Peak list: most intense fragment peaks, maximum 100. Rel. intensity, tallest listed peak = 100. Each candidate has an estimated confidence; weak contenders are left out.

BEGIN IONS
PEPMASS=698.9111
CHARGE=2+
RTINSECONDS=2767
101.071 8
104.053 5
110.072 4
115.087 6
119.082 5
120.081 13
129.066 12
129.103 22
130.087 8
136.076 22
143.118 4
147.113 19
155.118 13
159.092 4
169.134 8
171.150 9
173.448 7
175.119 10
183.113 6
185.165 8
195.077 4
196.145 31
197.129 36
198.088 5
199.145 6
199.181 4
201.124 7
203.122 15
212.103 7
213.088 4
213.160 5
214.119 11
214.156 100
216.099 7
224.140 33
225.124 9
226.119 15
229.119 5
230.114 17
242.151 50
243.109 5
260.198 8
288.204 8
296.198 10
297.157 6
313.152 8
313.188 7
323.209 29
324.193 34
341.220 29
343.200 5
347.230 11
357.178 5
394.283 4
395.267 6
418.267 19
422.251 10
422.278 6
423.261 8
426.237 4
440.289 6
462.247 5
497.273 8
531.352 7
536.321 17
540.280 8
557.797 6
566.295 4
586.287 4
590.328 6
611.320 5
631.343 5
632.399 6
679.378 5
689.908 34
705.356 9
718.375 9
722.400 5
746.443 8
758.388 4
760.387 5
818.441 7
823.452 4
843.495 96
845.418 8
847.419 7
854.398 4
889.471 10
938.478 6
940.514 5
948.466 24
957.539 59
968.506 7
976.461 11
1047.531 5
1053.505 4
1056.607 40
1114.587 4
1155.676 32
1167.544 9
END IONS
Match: QIVVNPNTIASIK
Confidence: firm
Not ruled out: n/a
Monoisotopic mass: 1395.8086 Da | Precursor mass error: -0.7 ppm | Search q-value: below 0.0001 | Residues the ladder does not order: Q1-I2
Fragment annotation: 214.156 a2, 843.495 y8, 957.539 y9, 242.151 b2, 1056.607 y10, 689.908 precursor-H2O^2+, 324.193 b3-NH3, 224.140 b2-H2O, 1155.676 y11, 323.209 b3-H2O, 341.220 b3, 129.103 y1-H2O, 418.267 y4, 147.113 y1, 536.321 b5-H2O, 214.119 internal VN, 347.230 y3, 422.251 y8^2+, 225.124 b2-NH3, 171.150 internal VV-CO, 260.198 y2, 101.071 a1, 185.165 internal IV-CO, 130.087 y1-NH3, 497.273 internal PNTIA, 423.261 b4-NH3, 746.443 y7, 313.152 internal PNT, 313.188 internal VVN, 201.124 internal SI, 216.099 internal NT, 531.352 y5, 212.103 internal NP, 632.399 y6, 422.278 b4-H2O, 199.145 internal VV, 183.113 internal SI-H2O, 440.289 b4, 940.514 y9-NH3, 213.160 internal IV, 198.088 internal NT-H2O, 426.237 internal PNTI

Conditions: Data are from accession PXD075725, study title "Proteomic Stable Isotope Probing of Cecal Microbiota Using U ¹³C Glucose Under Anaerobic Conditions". Proteins extracted from anaerobic cultures, FASP trypsin digestion (30 kDa filters), desalted; 1 µg peptides on XSelect CSH C18 nanoLC, 90 min gradient, Orbitrap Fusion DDA, HCD MS2 at 30,000 resolution, 5 m/z isolation window. Sample details: organism: mouse cecal microbiota; treatment: 100% U-13C glucose labelling; medium: deoxygenated M9 medium with 0.3 g/L sodium thioglycolate; setting: anaerobic incubation. Protease for the digest: trypsin. Spectra from Orbitrap Fusion Lumos, fragmentation method HCD.